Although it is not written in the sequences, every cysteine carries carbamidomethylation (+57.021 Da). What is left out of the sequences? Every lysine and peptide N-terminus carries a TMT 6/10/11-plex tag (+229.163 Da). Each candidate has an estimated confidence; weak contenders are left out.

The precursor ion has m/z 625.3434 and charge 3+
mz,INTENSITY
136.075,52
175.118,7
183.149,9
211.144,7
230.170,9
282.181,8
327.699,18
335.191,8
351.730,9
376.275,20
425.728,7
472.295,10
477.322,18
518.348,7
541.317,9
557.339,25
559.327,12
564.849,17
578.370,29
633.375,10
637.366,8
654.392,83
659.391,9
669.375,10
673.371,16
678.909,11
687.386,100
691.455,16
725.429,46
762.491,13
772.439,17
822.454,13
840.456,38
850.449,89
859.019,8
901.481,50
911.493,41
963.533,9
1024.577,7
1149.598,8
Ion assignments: 175.118: y1 | 557.339: y5 | 654.392: y6 | 327.699: y6(2+) | 725.429: y7 | 840.456: y8 | 911.493: y9 | 1024.577: y10 | 472.295: b2 | 559.327: b3 | 687.386: b4 | 850.449: b5 | 963.533: b6 | 1149.598: b8 | 637.366: y6-NH3 | 541.317: b3-H2O | 669.375: b4-H2O | 659.391: a4 | 822.454: a5 | 136.075: Y immonium | 230.170: whole tag
Best match: ELSQYLADAPPSVVR
Confidence: confident, 99%
Modifications: only the fixed ones
Elemental formula: C81[13C]4H137N20[15N]O26
Calculated monoisotopic mass: 1873.0148 Da
Precursor mass error: -3.4 ppm
Matched intensity: 68%
Bonds covered: 10 of 14
Protein: Dipeptidyl peptidase 3 (CTHT_0009590, G0S0D1)
Organism: Chaetomium thermophilum
Termini: one end was not made by the enzyme

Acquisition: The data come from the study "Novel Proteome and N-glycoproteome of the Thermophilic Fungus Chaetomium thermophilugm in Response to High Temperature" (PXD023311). In terms of species, the sample is from Thermochaetoides thermophila. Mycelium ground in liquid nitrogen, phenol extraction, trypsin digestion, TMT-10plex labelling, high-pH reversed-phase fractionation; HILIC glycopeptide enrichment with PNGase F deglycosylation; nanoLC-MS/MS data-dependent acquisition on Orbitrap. Sample conditions: strain: CGMCC 3.17990; material: mycelium; medium: CCM medium; time: 3 days growth; temperature: 30, 50 and 55 °C mixed in one TMT set; fraction: 4. Cleavage enzyme: trypsin. Instrument used: Q Exactive Plus. Fragmentation used: HCD.